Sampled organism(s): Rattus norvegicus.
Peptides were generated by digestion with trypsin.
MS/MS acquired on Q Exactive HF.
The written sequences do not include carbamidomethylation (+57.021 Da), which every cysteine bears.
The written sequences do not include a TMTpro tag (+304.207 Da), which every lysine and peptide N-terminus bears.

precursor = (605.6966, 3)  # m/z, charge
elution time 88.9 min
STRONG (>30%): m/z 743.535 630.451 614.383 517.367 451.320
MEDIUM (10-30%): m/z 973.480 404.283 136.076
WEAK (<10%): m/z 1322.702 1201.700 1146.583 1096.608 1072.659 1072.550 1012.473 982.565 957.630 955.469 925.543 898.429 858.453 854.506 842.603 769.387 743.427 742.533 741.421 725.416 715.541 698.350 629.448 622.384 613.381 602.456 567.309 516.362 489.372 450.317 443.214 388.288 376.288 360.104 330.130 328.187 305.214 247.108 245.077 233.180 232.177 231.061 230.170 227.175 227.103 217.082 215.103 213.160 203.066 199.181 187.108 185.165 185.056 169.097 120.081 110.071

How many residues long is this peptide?
A total of 10 residues.

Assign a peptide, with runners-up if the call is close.
VLLLVDDEYK
Estimated probability: 99%
Also possible: none found

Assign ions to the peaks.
{"imm Y": 136.076, "internal LV-CO": 185.165, "internal VD-CO": 187.108, "internal LL-CO": 199.181, "internal DD-CO": 203.066, "internal LV": 213.160, "internal VD": 215.103, "internal DE-CO": 217.082, "internal LL": 227.175, "internal DD": 231.061, "internal DE": 245.077, "whole tag": 305.214, "internal LVD": 328.187, "internal VDD": 330.130, "internal DDE": 360.104, "a1+": 376.288, "b1+": 404.283, "internal LVDD": 443.214, "y1+": 451.320, "a2+": 489.372, "b2+": 517.367, "a3+": 602.456, "y2+": 614.383, "b3+": 630.451, "a4+": 715.541, "y3-H2O+": 725.416, "y3+": 743.427, "b4+": 743.535, "b5+": 842.603, "y4+": 858.453, "y5-H2O+": 955.469, "b6+": 957.630, "y5+": 973.480, "y6+": 1072.550, "b7+": 1072.659, "b8+": 1201.700}

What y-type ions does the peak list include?
y1, y2, y3, y4, y5 and y6.

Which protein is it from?
ER membrane protein complex subunit 1 (Emc1, A0A8I5ZYA8), residues 642 to 651.